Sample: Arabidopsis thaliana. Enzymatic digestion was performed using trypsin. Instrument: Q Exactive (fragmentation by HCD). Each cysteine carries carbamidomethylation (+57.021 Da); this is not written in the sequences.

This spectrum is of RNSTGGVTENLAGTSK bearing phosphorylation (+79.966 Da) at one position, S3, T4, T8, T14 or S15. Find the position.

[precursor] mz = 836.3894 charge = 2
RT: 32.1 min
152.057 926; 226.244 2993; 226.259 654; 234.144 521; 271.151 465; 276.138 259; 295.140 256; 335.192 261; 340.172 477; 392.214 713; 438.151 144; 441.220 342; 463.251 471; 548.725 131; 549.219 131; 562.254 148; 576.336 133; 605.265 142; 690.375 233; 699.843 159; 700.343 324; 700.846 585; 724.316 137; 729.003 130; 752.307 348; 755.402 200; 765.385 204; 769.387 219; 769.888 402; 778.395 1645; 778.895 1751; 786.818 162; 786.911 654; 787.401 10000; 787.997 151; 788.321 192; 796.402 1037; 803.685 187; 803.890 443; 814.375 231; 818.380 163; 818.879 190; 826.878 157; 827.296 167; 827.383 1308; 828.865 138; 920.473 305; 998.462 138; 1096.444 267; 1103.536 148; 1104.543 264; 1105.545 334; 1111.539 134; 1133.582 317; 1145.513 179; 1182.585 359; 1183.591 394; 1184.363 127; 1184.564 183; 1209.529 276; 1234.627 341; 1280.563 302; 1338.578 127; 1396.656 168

Agreement with b3 at 438.151 and y13 at 1234.627 is found for S3 but not for T4. For b7 at 752.307, y12 at 1133.582 and y13 at 1234.627, S3 gives a match and placement on T8 gives none. Compatible with y4 at 392.214, y5 at 463.251 and b7 at 752.307: S3. Not compatible: T14. It sits on S3: RNS[+79.9663]TGGVTENLAGTSK.

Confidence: 99%
Annotated peaks:
234.144: y2
335.192: y3
392.214: y4
463.251: y5
576.336: y6
690.375: y7
920.473: y9
1133.582: y12
1234.627: y13
271.151: b2
438.151: b3
752.307: b7
1096.444: b10
548.725: b10 2+
1209.529: b11
605.265: b11 2+
1280.563: b12
340.172: b3-H3PO4
441.220: b4-H3PO4
998.462: b10-H3PO4
1111.539: b11-H3PO4
1182.585: b12-H3PO4
724.316: a7
787.401: precursor-H3PO4 2+
827.383: precursor-H2O 2+
1183.591: b12-H3PO4 isotope